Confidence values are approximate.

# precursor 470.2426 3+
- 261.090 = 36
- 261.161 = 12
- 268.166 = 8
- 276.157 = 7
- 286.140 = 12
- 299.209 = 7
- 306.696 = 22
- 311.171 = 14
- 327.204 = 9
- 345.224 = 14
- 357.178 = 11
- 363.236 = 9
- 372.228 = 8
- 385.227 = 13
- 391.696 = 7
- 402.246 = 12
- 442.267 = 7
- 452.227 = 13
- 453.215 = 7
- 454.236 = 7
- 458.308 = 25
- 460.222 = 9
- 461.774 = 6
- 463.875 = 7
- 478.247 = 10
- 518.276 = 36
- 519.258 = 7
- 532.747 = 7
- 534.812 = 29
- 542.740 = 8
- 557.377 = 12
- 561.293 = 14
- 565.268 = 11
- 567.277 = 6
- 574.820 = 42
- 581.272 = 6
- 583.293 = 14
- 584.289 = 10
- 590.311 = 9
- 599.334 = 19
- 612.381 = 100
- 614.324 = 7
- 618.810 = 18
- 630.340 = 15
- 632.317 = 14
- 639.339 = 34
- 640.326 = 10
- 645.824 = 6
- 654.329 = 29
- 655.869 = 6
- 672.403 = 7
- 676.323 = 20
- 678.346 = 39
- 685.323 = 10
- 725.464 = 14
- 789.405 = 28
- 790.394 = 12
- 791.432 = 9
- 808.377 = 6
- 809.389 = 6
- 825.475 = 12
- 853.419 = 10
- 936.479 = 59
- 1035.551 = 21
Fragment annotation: 276.157 [y2] | 561.293 [y4] | 676.323 [y5] | 789.405 [y6] | 936.479 [y7] | 1035.551 [y8] | 518.276 [y8 2+] | 574.820 [y9 2+] | 639.339 [y10 2+] | 261.090 [b2] | 567.277 [b9 2+] | 460.222 [y7-NH3 2+] | 630.340 [y10-H2O 2+]
First choice: MEIVFLDREEK
Certainty: 99%
PTMs: none
Formula: C62H101N15O20S
Monoisotopic mass: 1407.7068 Da
Mass error: -0.6 ppm
Intensity explained: 32%
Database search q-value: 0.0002
Source protein: D-alanine-D-alanine ligase family protein (MXAN_4097, Q1D4Z8)
Location: 558-568
Order not fixed by the main ion series: R8-E9, E10-K11

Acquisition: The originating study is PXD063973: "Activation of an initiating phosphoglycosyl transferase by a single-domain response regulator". Taxon: Myxococcus xanthus DK 1622. Sample conditions: strain: DK1622 background; material: cells. Protein cleavage by trypsin. Spectra from Orbitrap Exploris 480, fragmentation method HCD.